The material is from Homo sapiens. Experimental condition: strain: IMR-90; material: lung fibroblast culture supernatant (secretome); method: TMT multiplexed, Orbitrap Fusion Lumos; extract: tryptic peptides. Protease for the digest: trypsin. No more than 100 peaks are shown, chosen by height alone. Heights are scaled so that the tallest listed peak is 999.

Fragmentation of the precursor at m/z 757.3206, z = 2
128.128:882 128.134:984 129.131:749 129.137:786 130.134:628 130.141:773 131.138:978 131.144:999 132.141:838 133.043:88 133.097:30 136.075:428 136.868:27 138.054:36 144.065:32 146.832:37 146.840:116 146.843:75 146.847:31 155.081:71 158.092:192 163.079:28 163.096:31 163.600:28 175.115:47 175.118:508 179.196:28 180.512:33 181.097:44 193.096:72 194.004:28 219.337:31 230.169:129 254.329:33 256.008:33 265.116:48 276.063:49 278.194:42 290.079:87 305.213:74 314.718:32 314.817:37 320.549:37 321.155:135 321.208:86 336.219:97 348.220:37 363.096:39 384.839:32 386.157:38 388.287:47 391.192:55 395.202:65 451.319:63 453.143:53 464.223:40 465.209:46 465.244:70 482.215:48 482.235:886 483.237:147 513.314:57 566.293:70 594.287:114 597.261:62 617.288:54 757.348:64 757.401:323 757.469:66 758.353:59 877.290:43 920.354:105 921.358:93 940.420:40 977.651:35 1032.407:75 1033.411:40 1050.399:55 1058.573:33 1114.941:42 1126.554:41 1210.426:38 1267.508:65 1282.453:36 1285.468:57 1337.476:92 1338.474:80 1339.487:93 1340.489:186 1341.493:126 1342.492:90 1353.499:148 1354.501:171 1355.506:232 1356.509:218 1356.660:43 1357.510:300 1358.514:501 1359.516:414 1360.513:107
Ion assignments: 175.118: y_1, 395.202: y_3, 482.235: y_4, 597.261: y_5, 920.354: y_7, 465.244: b_1, 594.287: b_2, 1032.407: b_5, 158.092: y_1-NH3, 321.155: y_2-NH3, 464.223: y_4-H2O, 465.209: y_4-NH3, 566.293: a_2, 363.096: int(C[Carbamidomethyl]DS), 453.143: int(EYC[Carbamidomethyl]), 133.043: immonium C(cam), 136.075: immonium Y, 305.213: intact tag, 128.128: reporter ion, 128.134: reporter ion, 129.131: reporter ion, 129.137: reporter ion, 130.134: reporter ion, 130.141: reporter ion, 131.138: reporter ion, 131.144: reporter ion, 132.141: reporter ion, 483.237: y_4 13C, 921.358: y_7 13C, 1033.411: b_5 13C
Best match: [TMTpro]-C[Carbamidomethyl]EYC[Carbamidomethyl]DSGYR (very strong, 99%)
Molecular formula: C56[13C]7H93N15[15N]2O22S2 | Theoretical neutral mass: 1512.6298 Da | Matched intensity: 66% | Order not fixed by the main ion series: Y3-C4, G7-Y8